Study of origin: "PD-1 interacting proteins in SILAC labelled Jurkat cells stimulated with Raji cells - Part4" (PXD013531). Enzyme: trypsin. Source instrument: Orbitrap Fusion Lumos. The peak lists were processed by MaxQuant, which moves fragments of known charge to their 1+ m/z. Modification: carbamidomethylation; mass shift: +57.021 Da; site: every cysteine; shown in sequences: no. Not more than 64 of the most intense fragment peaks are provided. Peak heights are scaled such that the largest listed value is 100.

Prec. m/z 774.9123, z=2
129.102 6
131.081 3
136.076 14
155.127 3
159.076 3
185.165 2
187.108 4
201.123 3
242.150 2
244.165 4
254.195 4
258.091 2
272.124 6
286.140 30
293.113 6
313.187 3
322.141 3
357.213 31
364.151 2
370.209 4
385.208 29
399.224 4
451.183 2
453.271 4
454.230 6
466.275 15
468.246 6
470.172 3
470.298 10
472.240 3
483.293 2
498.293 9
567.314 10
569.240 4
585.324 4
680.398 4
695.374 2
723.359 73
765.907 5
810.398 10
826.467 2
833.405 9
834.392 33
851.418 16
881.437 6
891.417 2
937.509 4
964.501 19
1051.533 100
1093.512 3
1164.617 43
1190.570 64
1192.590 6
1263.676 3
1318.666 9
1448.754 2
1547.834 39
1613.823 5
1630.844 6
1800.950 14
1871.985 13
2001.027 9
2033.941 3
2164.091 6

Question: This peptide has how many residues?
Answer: 14 residues in total.

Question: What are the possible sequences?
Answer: LGDVISIQPCPDVK(+8) - 0.99

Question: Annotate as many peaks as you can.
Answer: 155.127 -> y1, 201.123 -> int. IS, 242.150 -> int. IQ, 254.195 -> y2, 258.091 -> int. PC, 272.124 -> int. GDV, 286.140 -> b3, 357.213 -> a4, 385.208 -> b4, 466.275 -> y4, 470.172 -> int. PCPD, 470.298 -> a5, 498.293 -> b5, 567.314 -> b6-H2O, 569.240 -> int. PCPDV, 585.324 -> b6, 680.398 -> b7-H2O, 723.359 -> y6, 765.907 -> precursor-H2O++, 826.467 -> b8, 833.405 -> y7-H2O, 834.392 -> y7-NH3, 851.418 -> y7, 964.501 -> y8, 1051.533 -> y9, 1164.617 -> y10, 1263.676 -> y11

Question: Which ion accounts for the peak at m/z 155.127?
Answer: Ion: y1. m/z: 155.127. Corresponds to the last residue (K), charge 1+.

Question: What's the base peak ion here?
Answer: Peak at m/z 1051.533, assigned y9: the last 9 residues (SIQPCPDVK), charge 1+.